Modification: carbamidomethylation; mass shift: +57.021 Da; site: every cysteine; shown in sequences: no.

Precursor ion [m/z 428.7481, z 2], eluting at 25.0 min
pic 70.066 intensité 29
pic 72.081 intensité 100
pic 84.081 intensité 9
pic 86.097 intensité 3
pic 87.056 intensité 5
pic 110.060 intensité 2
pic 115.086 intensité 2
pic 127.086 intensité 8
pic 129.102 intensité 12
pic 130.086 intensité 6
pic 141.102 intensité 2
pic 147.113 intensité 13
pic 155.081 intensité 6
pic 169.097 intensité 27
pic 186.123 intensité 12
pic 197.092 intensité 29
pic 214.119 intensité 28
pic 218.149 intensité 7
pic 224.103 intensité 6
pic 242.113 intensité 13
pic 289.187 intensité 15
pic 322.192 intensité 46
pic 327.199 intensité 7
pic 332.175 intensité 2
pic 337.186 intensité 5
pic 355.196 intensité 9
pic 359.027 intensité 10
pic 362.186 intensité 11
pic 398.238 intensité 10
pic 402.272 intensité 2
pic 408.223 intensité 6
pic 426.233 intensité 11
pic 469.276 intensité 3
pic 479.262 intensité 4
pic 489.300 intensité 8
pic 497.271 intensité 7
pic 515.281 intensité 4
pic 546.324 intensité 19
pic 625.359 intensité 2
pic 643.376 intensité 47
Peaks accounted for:
  147.113 y1 +K
  218.149 y2 +A
  289.187 y3 +A
  402.272 y4 +L
  489.300 y5 +S
  546.324 y6 +G
  643.376 y7 +P
  322.192 y7++
  214.119 b2 +VN
  129.102 y1-H2O
  130.086 y1-NH3
  197.092 b2-NH3
  186.123 a2
  127.086 internal PG-CO
  155.081 internal PG
  224.103 internal PGS-H2O
  242.113 internal PGS
  355.196 internal PGSL
  426.233 internal PGSLA
  497.271 internal PGSLAA
  70.066 Imm-P
  72.081 Imm-V
  84.081 Imm-K-NH3
  86.097 Imm-L/I
  87.056 Imm-N
Best hit: VNPGSLAAK (99%)
Theoretical neutral mass: 855.4814 Da; Error: +0.3 ppm; Cleavages seen: 7 of 8; Protein match: PDZ and LIM domain protein Zasp (DPMN_030916, A0A9D4RGT9); Protein positions: 1-9; Organism: Dreissena polymorpha; Stretches of unproven order: V1-N2

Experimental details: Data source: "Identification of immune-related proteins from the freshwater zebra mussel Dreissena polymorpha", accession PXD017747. Sampled organism(s): Dreissena polymorpha. The sample was digested using trypsin. Which instrument? Q Exactive HF.